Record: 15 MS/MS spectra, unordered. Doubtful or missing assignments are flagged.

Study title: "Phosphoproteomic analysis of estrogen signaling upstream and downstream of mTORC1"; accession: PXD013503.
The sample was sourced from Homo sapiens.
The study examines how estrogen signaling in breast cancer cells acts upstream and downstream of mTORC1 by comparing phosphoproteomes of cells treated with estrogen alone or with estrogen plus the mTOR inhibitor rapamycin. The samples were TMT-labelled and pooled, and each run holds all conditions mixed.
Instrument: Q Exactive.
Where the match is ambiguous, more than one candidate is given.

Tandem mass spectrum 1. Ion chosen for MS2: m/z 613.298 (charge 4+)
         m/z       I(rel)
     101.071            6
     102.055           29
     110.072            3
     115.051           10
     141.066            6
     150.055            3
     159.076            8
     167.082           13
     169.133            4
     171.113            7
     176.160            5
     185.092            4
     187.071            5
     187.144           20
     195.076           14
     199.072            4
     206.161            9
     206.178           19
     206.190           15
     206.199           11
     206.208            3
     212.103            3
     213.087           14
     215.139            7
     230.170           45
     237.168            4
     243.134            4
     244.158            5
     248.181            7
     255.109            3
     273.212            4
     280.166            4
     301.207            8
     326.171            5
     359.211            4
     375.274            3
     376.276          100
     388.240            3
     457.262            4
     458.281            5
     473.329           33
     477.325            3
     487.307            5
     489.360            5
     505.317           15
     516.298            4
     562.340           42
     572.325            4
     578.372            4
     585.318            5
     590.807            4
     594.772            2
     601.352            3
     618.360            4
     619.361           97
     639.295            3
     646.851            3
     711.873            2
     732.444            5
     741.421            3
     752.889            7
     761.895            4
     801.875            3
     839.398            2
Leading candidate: (tmt)-ASQS(ph)RPNS(ph)SALETLGGEK(tmt) (45%); alternatively (tmt)-ASQS(ph)RPNSS(ph)ALETLGGEK(tmt) (40%); alternatively (tmt)-ASQSRPNS(ph)S(ph)ALETLGGEK(tmt) (5%)
Same sequence; the site is what is uncertain.
Protein match: Serine/threonine-protein kinase 10 (STK10, O94804)
Labelled peaks under the best match:
- 101.071: Imm-Q
- 102.055: Imm-E
- 115.051: GG internal
- 141.066: SA-H2O internal
- 159.076: SA internal
- 171.113: LG internal
- 187.071: GE internal
- 187.144: TL-CO internal
- 212.103: PN internal
- 215.139: TL internal
- 230.170: tag ion
- 243.134: LE internal
- 244.158: y2-H2O^2
- 273.212: a1
- 301.207: b1
- 376.276: y1
- 388.240: b2
- 457.262: LETL internal
- 487.307: y2-H2O
- 505.317: y2
- 516.298: b3
- 562.340: y3
- 585.318: b4-H3PO4
- 601.352: y4-H2O
- 619.361: y4
- 639.295: b10-H3PO4^2
- 732.444: y5
- 741.421: b5-H3PO4
- 839.398: b5

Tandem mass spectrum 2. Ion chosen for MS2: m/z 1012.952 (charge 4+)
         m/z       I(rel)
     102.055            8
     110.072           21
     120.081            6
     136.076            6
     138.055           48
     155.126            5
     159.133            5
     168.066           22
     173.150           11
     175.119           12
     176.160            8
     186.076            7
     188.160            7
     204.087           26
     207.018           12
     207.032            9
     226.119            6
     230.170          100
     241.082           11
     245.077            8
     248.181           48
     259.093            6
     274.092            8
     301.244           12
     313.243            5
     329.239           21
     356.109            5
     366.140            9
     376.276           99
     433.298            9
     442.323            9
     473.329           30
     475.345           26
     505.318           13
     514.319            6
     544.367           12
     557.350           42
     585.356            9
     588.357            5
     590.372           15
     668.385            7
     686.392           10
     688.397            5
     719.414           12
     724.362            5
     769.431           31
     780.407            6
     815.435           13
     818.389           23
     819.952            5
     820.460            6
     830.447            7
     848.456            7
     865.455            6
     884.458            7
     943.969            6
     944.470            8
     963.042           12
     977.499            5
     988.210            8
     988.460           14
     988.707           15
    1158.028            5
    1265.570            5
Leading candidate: unassigned

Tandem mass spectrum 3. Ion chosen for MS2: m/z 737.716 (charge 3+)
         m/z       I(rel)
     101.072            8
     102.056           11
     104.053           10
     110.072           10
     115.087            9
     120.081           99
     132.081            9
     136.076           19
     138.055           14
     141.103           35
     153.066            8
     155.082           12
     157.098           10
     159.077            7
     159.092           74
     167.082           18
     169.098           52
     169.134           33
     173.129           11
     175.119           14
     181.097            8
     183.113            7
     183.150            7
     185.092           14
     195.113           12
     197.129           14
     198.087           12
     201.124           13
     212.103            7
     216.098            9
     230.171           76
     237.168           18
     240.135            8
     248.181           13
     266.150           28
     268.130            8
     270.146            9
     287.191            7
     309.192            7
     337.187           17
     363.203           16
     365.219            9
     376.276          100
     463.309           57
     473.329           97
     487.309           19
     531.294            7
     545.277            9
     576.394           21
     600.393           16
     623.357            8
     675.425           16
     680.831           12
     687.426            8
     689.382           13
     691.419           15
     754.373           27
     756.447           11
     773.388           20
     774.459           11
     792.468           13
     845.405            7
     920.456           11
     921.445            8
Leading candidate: (tmt)-SGLLSSFS(ph)LSMTDLSK(tmt) (40%); alternatively (tmt)-SGLLSS(ph)FSLSMTDLSK(tmt) (35%); alternatively (tmt)-SGLLSSFSLS(ph)MTDLSK(tmt) (15%); alternatively (tmt)-SGLLS(ph)SFSLSMTDLSK(tmt) (5%)
Same sequence; the site is what is uncertain.
Protein match: Kinesin-like protein KIF16B (KIF16B, Q96L93)
Labelled peaks under the best match:
- 104.053: Imm-M
- 120.081: Imm-F
- 230.171: tag ion
- 376.276: y1
- 463.309: y2
- 487.309: b3
- 576.394: y3
- 600.393: b4
- 687.426: b5
- 691.419: y4
- 756.447: b6-H2O
- 774.459: b6
- 792.468: y5

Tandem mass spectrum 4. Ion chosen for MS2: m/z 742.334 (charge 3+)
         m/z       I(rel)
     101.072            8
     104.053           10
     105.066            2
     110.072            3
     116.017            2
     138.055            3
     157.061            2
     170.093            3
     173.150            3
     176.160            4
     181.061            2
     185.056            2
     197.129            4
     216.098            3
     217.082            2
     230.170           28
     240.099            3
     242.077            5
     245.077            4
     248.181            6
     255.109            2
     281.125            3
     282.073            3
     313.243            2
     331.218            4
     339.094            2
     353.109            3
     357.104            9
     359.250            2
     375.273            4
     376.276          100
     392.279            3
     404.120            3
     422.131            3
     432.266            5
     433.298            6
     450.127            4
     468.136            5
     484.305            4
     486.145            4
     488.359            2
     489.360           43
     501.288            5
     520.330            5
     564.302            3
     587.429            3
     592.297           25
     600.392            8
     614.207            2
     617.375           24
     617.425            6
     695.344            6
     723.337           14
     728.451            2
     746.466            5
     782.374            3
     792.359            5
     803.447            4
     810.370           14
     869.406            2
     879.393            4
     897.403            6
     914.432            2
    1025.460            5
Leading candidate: (tmt)-TTC(cam)MSSQGS(ph)DDEQIK(tmt) (98%)
Calculated mass: 2223.9795 Da
Matched intensity: 68%
Backbone bonds with an ion: 11 of 14
Protein match: Septin-10 (SEPTIN10, Q9P0V9)
Labelled peaks:
- 101.072: Imm-Q
- 104.053: Imm-M
- 216.098: SQ internal
- 217.082: DE-CO internal
- 230.170: tag ion
- 245.077: DE internal
- 331.218: b1
- 359.250: y1-NH3
- 376.276: y1
- 432.266: b2
- 489.360: y2
- 564.302: a3
- 592.297: b3
- 600.392: y3-NH3
- 617.425: y3
- 695.344: a4
- 723.337: b4
- 728.451: y4-H2O
- 746.466: y4
- 782.374: a5
- 792.359: b5-H2O
- 810.370: b5
- 869.406: a6
- 879.393: b6-H2O
- 897.403: b6
- 1025.460: b7

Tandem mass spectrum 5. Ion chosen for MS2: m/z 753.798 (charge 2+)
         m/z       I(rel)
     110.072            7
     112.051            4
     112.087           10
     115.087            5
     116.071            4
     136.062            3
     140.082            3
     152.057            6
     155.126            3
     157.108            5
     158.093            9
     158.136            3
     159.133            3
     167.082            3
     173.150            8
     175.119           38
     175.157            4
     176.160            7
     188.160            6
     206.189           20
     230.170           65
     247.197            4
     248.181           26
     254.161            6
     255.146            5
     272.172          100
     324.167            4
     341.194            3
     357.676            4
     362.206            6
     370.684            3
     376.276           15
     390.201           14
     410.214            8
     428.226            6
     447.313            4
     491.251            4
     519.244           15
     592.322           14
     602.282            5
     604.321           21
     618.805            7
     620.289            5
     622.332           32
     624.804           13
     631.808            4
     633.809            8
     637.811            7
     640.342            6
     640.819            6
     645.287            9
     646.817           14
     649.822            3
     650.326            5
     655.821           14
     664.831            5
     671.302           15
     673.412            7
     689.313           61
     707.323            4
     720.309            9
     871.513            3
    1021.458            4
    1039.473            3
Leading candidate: (tmt)-C(cam)ETS(ph)PPSS(ph)PR (95%)
Calculated mass: 1505.5826 Da
Matched intensity: 55%
Backbone bonds with an ion: 6 of 9
Labelled peaks:
- 112.087: Imm-R-NH3
- 157.108: y1-H2O
- 158.093: y1-NH3
- 175.119: y1
- 230.170: tag ion
- 254.161: y2-H2O
- 255.146: y2-NH3
- 272.172: y2
- 341.194: y3-H3PO4
- 362.206: a1
- 390.201: b1
- 428.226: y4-H3PO4
- 491.251: a2
- 519.244: b2
- 602.282: b3-H2O
- 620.289: b3
- 622.332: y6-H3PO4
- 689.313: b4-H3PO4
- 720.309: y6

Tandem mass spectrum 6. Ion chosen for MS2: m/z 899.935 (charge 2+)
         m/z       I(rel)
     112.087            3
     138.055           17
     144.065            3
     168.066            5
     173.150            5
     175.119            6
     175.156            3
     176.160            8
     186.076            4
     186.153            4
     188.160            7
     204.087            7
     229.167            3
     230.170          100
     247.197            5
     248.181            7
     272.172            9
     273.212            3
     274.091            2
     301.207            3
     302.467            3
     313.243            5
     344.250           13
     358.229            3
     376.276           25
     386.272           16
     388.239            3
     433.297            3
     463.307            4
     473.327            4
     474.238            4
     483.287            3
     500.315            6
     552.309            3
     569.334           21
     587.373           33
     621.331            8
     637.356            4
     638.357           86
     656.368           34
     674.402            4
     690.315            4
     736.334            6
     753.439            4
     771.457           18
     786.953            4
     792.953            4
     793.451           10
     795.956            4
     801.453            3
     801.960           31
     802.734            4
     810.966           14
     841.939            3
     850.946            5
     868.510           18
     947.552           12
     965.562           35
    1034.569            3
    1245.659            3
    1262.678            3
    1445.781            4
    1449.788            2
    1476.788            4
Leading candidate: (tmt)-RNS(ph)S(ph)PPPSPNK(tmt) (99%)
Calculated mass: 1797.8582 Da
Matched intensity: 45%
Backbone bonds with an ion: 8 of 10
Protein match: Plasma membrane calcium-transporting ATPase 1 (ATP2B1, P20020)
Labelled peaks:
- 112.087: Imm-R-NH3
- 230.170: tag ion
- 376.276: y1
- 386.272: b1
- 483.287: y7^2
- 500.315: b2
- 569.334: b3-H3PO4
- 587.373: y3
- 674.402: y4
- 736.334: b4-H3PO4
- 753.439: y5-H2O
- 771.457: y5
- 850.946: p-H3PO4^2
- 868.510: y6
- 947.552: y7-H2O
- 965.562: y7

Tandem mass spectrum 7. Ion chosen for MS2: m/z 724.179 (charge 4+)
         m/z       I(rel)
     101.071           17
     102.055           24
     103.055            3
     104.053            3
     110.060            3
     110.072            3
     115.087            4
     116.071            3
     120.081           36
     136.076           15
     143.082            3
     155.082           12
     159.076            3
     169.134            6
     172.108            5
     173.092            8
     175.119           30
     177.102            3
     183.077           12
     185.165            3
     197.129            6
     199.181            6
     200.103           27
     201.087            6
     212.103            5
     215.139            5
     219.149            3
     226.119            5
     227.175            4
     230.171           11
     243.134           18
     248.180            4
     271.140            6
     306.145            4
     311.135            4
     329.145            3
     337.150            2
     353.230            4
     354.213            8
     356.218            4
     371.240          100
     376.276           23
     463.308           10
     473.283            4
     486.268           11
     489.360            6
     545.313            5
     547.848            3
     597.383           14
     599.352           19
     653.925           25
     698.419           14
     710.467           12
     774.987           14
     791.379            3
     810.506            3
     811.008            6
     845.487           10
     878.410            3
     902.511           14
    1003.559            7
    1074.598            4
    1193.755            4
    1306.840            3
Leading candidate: (tmt)-GVLRPGTALVLLEAQAATGFVIDPVR selected as M+1 (99%)
Calculated mass: 2891.6800 Da
Matched intensity: 83%
Backbone bonds with an ion: 15 of 25
Protein match: Epiplakin (EPPK1, P58107)
Labelled peaks:
- 101.071: Imm-Q
- 102.055: Imm-E
- 115.087: AA-CO internal
- 120.081: Imm-F
- 143.082: AA internal
- 155.082: PG internal
- 159.076: GT internal
- 169.134: PV-CO internal
- 172.108: AQ-CO internal
- 173.092: TA internal
- 175.119: y1
- 183.077: EA-H2O internal
- 197.129: PV internal
- 199.181: LL-CO internal
- 200.103: AQ internal
- 201.087: EA internal
- 215.139: LE-CO internal
- 227.175: LL internal
- 230.171: tag ion
- 243.134: LE internal
- 271.140: AQA internal
- 306.145: TGF internal
- 311.135: EAQ-H2O internal
- 329.145: EAQ internal
- 353.230: y3-H2O
- 354.213: y3-NH3
- 356.218: LLE internal
- 371.240: y3
- 486.268: y4
- 547.848: b9^2
- 597.383: b10^2
- 599.352: y5
- 653.925: b11^2
- 698.419: y6
- 710.467: b12^2
- 774.987: b13^2
- 810.506: b14^2
- 811.008: b14^2 isotope
- 845.487: y7
- 902.511: y8
- 1003.559: y9
- 1074.598: y10
- 1193.755: b10
- 1306.840: b11

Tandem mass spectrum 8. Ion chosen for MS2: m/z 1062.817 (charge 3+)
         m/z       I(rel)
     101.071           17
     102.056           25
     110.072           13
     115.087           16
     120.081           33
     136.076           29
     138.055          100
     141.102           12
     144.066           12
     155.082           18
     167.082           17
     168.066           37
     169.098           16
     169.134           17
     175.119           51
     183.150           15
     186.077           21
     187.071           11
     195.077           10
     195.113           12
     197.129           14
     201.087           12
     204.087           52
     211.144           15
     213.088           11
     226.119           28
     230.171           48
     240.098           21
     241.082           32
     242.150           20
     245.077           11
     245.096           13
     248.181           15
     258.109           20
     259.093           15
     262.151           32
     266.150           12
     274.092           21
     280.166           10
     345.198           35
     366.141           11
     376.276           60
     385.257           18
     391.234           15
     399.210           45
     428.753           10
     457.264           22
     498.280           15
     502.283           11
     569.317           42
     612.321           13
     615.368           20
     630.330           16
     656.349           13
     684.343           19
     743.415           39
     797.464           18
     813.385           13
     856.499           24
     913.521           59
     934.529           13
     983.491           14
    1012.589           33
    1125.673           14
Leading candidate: (tmt)-DPTSLLGVLQAEADS(ph)TS(ph)EGLEDAVHSR (50%); alternatively (tmt)-DPTSLLGVLQAEADS(ph)T(ph)SEGLEDAVHSR (25%); alternatively (tmt)-DPTSLLGVLQAEADST(ph)S(ph)EGLEDAVHSR (20%)
Same sequence; the site is what is uncertain.
Protein match: Inverted formin-2 (INF2, Q27J81)
Labelled peaks under the best match:
- 101.071: Imm-Q
- 102.056: Imm-E
- 110.072: Imm-H
- 175.119: y1
- 230.171: tag ion
- 262.151: y2
- 345.198: b1
- 399.210: y3
- 498.280: y4
- 569.317: y5
- 612.321: b4-H2O
- 630.330: b4
- 684.343: y6
- 743.415: b5
- 813.385: y7
- 856.499: b6
- 913.521: b7
- 983.491: y9
- 1012.589: b8
- 1125.673: b9

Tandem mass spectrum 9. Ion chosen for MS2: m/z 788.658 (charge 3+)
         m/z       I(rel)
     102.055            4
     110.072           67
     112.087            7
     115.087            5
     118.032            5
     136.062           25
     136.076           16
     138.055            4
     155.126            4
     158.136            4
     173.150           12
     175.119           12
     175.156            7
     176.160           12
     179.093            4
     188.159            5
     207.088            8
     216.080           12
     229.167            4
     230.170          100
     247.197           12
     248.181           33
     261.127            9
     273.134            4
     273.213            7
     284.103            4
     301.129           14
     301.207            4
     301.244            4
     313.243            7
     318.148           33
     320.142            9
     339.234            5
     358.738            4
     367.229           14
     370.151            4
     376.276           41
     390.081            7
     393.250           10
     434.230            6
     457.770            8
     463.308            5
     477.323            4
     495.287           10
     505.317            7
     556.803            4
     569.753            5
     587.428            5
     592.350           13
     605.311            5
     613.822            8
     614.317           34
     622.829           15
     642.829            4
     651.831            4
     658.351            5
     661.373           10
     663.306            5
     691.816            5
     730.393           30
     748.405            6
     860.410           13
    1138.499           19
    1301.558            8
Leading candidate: (tmt)-HQYSDYDY(ph)HSS(ph)SEK(tmt) (45%); alternatively (tmt)-HQYSDYDYHS(ph)S(ph)SEK(tmt) (40%); alternatively (tmt)-HQYSDYDY(ph)HS(ph)SSEK(tmt) (10%)
Same sequence; the site is what is uncertain.
Protein match: Tight junction protein 2 (TJP2, Q9UDY2)
Labelled peaks under the best match:
- 102.055: Imm-E
- 110.072: Imm-H
- 136.076: Imm-Y
- 230.170: tag ion
- 339.234: a1
- 367.229: b1
- 376.276: y1
- 495.287: b2
- 505.317: y2
- 569.753: b7^2
- 592.350: y3
- 658.351: b3
- 661.373: y4-H3PO4
- 748.405: y5-H3PO4
- 860.410: b5
- 1138.499: b7

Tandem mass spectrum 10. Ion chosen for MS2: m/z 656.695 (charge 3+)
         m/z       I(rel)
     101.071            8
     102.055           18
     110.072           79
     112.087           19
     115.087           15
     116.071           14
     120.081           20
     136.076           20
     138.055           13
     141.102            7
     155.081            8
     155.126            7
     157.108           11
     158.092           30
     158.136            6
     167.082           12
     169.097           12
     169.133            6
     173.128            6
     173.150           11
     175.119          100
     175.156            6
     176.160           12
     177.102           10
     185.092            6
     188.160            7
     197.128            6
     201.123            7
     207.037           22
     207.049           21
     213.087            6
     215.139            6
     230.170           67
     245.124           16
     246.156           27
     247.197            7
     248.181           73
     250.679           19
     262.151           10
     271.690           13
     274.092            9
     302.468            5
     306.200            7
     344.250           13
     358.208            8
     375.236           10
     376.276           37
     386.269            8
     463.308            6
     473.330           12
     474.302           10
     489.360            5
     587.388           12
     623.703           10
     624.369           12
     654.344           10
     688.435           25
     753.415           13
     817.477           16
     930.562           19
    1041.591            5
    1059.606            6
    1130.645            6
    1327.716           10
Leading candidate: (tmt)-RRS(ph)QAELETLVLSR selected as M+1 (99%)
Calculated mass: 1966.0564 Da
Matched intensity: 43%
Backbone bonds with an ion: 12 of 13
Protein match: Perilipin-5 (PLIN5, Q00G26)
Labelled peaks:
- 101.071: Imm-Q
- 102.055: Imm-E
- 112.087: Imm-R-NH3
- 157.108: y1-H2O
- 158.092: y1-NH3
- 175.119: y1
- 230.170: tag ion
- 245.124: y2-NH3
- 262.151: y2
- 271.690: b2^2
- 306.200: b3-H3PO4^2
- 358.208: y3-NH3
- 375.236: y3
- 386.269: b1
- 474.302: y4
- 587.388: y5
- 623.703: p-H3PO4^3
- 688.435: y6
- 817.477: y7
- 930.562: y8
- 1041.591: y9-H2O
- 1059.606: y9
- 1130.645: y10
- 1327.716: y12-H3PO4

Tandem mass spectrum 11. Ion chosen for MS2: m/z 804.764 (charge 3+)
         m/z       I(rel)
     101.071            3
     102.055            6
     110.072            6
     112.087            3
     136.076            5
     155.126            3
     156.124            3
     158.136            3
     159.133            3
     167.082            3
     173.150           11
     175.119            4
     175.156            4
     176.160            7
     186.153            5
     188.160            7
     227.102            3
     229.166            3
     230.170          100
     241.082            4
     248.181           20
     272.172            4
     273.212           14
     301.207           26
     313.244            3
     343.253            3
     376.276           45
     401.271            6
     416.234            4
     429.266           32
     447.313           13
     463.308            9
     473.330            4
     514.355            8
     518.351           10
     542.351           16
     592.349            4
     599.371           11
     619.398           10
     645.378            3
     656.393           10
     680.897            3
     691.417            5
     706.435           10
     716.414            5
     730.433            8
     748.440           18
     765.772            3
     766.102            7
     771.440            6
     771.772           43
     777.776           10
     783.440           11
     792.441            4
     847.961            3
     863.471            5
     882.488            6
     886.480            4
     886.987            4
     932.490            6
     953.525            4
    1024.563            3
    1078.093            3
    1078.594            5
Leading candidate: (tmt)-AQLGGPEAAK(tmt)S(ph)DETAAK(tmt) selected as M+1 (99%)
Calculated mass: 2410.2714 Da
Matched intensity: 72%
Backbone bonds with an ion: 15 of 16
Protein match: Heat shock protein beta-1 (HSPB1, P04792)
Labelled peaks:
- 101.071: Imm-Q
- 102.055: Imm-E
- 227.102: PE internal
- 230.170: tag ion
- 273.212: a1
- 301.207: b1
- 376.276: y1
- 401.271: a2
- 429.266: b2
- 447.313: y2
- 514.355: a3
- 518.351: y3
- 542.351: b3
- 599.371: b4
- 619.398: y4
- 645.378: y8-H3PO4^2
- 656.393: b5
- 680.897: y9-H3PO4^2
- 691.417: b10^2
- 716.414: y10-H3PO4^2
- 730.433: y5-H2O
- 748.440: y5
- 771.772: p-H3PO4^3
- 783.440: b12-H3PO4^2
- 847.961: b13-H3PO4^2
- 863.471: y6
- 882.488: b7
- 886.480: y14-H3PO4^2
- 886.987: y14-H3PO4^2 isotope
- 932.490: y7-H3PO4
- 953.525: b8
- 1024.563: b9

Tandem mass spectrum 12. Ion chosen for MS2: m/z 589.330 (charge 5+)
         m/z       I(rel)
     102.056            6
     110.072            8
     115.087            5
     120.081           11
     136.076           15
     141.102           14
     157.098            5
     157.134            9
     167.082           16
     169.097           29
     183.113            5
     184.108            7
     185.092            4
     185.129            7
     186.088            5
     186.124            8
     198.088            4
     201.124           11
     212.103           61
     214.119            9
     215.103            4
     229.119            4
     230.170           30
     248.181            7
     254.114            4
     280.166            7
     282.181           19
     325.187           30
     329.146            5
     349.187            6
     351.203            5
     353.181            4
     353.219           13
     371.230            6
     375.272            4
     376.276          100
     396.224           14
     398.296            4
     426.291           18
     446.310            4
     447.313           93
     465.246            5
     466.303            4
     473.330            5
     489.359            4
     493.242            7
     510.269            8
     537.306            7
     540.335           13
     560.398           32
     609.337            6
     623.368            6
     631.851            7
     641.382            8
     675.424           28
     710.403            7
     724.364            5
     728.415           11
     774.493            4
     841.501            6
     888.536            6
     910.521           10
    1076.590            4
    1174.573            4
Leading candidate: none found

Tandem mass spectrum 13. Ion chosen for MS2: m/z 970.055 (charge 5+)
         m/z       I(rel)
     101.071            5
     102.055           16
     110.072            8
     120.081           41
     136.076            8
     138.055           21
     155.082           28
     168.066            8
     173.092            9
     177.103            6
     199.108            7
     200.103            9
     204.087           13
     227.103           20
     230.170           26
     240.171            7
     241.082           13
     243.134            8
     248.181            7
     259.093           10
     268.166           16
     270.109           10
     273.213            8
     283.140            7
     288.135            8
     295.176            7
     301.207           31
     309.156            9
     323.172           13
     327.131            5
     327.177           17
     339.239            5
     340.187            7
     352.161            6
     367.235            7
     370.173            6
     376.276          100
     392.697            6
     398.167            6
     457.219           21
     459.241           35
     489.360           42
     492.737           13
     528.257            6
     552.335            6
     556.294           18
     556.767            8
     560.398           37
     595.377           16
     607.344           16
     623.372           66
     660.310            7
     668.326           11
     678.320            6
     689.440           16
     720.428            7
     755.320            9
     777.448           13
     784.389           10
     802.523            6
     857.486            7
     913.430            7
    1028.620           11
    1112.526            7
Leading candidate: no peptide assigned

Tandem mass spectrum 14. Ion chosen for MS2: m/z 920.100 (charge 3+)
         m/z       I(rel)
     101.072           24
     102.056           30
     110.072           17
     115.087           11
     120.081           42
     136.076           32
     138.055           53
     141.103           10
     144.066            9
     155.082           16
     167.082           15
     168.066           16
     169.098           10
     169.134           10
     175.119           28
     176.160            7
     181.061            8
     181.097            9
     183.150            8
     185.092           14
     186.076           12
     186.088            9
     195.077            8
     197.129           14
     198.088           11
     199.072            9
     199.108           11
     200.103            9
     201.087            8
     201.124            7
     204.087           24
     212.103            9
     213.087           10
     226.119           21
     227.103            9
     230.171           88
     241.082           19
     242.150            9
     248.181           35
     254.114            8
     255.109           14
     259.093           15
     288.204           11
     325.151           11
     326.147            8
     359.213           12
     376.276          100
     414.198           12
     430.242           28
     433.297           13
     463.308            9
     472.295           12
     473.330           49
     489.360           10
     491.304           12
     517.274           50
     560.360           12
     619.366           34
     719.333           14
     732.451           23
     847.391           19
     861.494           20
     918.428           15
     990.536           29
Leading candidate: (tmt)-ELFIEEIQAGS(ph)QGQAGASDSPSAR selected as M+1 (90%)
Calculated mass: 2756.2857 Da
Matched intensity: 39%
Backbone bonds with an ion: 12 of 23
Protein match: Homeobox protein cut-like 1 (CUX1, P39880)
Labelled peaks:
- 101.072: Imm-Q
- 102.056: Imm-E
- 120.081: Imm-F
- 175.119: y1
- 200.103: AGA internal
- 230.171: tag ion
- 359.213: b1
- 430.242: y4
- 472.295: b2
- 517.274: y5
- 619.366: b3
- 719.333: y7
- 732.451: b4
- 847.391: y9
- 861.494: b5
- 918.428: y10
- 990.536: b6

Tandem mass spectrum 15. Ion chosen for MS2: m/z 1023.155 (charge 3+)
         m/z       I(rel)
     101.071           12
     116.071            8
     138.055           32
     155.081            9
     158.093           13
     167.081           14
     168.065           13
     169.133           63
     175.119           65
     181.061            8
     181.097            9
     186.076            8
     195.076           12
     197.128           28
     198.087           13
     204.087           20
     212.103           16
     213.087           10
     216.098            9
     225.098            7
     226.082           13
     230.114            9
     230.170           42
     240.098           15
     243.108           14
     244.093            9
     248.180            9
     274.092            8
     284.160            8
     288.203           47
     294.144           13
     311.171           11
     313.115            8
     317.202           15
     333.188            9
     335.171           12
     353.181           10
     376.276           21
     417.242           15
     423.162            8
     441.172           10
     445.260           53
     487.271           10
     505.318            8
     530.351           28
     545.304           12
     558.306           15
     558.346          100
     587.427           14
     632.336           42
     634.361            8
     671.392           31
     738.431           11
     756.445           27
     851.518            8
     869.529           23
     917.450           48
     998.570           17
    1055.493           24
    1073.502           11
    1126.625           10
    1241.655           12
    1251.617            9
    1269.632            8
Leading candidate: no confident match